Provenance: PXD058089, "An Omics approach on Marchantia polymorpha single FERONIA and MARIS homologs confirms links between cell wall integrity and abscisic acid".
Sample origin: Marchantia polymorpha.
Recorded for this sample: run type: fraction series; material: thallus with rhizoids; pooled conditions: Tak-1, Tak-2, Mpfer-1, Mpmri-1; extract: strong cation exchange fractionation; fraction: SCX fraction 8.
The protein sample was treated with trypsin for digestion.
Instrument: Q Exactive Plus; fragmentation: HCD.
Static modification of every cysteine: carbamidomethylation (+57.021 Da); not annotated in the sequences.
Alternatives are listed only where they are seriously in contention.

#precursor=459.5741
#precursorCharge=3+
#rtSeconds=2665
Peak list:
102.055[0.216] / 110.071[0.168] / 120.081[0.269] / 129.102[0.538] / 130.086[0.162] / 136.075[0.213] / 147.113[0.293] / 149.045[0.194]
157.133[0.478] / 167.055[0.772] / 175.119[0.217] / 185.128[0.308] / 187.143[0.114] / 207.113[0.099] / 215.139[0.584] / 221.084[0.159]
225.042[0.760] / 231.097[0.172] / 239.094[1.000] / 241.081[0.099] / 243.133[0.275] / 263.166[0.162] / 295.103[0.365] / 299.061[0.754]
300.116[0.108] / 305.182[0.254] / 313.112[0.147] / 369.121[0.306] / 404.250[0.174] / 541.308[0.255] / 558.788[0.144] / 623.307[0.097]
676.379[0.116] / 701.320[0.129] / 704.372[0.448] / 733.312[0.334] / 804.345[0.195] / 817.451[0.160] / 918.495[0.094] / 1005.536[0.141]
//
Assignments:
imm(E) 102.055
imm(H) 110.071
y1-H2O 129.102
y1-NH3 130.086
imm(Y) 136.075
y1 147.113
a2 215.139
b2 243.133
y3 305.182
y4 404.250
y5 541.308
y10-H2O++ 558.788
y11-H2O++ 623.307
y6 704.372
y7 817.451
y8 918.495
y9 1005.536
Ranked matches:
1) IEESTLYHVSAK (99%)
Modified residues: none
Mass error: +1.5 ppm
Intensity explained: 37%
Residues whose order the peaks leave open: I1-E2, S10-A11